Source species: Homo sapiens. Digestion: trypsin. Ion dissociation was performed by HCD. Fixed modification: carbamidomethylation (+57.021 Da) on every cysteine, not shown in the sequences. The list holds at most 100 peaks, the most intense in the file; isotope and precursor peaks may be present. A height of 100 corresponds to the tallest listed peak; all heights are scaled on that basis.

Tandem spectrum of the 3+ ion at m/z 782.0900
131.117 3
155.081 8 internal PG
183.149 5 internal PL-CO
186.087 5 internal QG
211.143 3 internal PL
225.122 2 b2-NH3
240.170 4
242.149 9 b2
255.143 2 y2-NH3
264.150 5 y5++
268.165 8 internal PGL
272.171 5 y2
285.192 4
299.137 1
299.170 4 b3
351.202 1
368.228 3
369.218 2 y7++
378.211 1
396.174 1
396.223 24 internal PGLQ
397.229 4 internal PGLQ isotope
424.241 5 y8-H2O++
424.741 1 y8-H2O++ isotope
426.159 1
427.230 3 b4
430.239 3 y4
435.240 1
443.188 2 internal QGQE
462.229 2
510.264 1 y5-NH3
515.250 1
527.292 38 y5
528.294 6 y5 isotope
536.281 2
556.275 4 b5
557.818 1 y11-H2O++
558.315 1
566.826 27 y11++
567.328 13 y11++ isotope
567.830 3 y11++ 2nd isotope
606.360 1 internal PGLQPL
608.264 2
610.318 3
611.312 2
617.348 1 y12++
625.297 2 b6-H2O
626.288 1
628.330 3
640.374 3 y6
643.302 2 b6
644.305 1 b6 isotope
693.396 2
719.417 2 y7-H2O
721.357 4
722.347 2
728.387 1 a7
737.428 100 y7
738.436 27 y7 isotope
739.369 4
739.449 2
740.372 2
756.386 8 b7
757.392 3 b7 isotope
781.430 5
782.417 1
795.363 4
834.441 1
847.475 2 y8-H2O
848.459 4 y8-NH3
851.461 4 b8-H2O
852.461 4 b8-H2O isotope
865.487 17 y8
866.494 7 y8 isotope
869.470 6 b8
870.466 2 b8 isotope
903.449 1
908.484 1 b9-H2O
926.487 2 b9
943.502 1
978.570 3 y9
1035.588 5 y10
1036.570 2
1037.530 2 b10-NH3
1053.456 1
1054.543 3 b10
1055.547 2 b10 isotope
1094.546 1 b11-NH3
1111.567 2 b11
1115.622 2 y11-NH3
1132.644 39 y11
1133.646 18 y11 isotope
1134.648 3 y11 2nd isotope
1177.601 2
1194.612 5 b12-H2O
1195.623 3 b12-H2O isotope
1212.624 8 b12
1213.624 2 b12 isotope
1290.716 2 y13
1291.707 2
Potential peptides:
* LQGQESILGQGTPGLQPLPGTPR (almost certain)
Mods: none; Calculated monoisotopic mass: 2343.2547 Da; Precursor error: -2.8 ppm; Cleavages seen: 19 of 22; From protein: Zinc finger protein 268 (ZNF268, Q14587); Species: Homo sapiens